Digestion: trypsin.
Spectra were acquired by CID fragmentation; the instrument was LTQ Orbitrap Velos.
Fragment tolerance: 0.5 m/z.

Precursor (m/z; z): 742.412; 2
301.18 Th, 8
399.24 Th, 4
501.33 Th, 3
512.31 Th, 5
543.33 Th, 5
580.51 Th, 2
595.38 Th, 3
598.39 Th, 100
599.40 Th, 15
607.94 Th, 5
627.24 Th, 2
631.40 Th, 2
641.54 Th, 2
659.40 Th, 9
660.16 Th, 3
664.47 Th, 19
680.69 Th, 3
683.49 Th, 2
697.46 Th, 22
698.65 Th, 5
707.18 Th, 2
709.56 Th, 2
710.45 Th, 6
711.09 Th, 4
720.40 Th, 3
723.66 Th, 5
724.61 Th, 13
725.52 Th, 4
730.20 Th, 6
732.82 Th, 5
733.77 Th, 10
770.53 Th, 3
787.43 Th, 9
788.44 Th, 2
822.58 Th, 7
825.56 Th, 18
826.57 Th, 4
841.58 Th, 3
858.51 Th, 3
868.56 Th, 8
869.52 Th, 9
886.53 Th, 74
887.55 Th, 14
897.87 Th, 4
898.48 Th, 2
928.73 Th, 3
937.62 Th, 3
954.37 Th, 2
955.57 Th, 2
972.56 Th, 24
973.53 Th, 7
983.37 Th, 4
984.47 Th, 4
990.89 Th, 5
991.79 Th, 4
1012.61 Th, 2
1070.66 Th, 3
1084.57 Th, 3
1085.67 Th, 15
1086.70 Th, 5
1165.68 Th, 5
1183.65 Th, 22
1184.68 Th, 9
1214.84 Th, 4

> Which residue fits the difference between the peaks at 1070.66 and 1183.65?
Difference 112.99, in line with leucine or isoleucine (L/I) (residue mass 113.08).

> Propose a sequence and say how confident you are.
GVLELM(+15.99)QVPSIGPK
Reliability: near certain

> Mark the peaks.
  301.18 y3 +GPK
  501.33 y5 +SI
  598.39 y6 +P
  697.46 y7 +V
  825.56 y8 +Q
  972.56 y9 +M(+15.99)
  1085.67 y10 +L
  543.33 y10^2
  607.94 y11^2 +E
  664.47 y12^2 +L
  399.24 b4
  512.31 b5 +L
  659.40 b6 +M(+15.99)
  787.43 b7 +Q
  886.53 b8 +V
  1070.66 b10 +PS
  1183.65 b11 +I
  868.56 b8-H2O
  869.52 b8-NH3
  1165.68 b11-H2O
  631.40 a6
  858.51 a8
  733.77 parent-H2O^2
  599.40 y6+i
  698.65 y7+i
  788.44 b7+i
  826.57 y8+i
  887.55 b8+i
  973.53 y9+i
  1086.70 y10+i
  1184.68 b11+i

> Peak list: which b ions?
b4, b5, b6, b7, b8, b10 and b11.

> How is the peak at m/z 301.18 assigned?
What appears at m/z 301.18 is y3, namely the last 3 residues (GPK), charge 1+.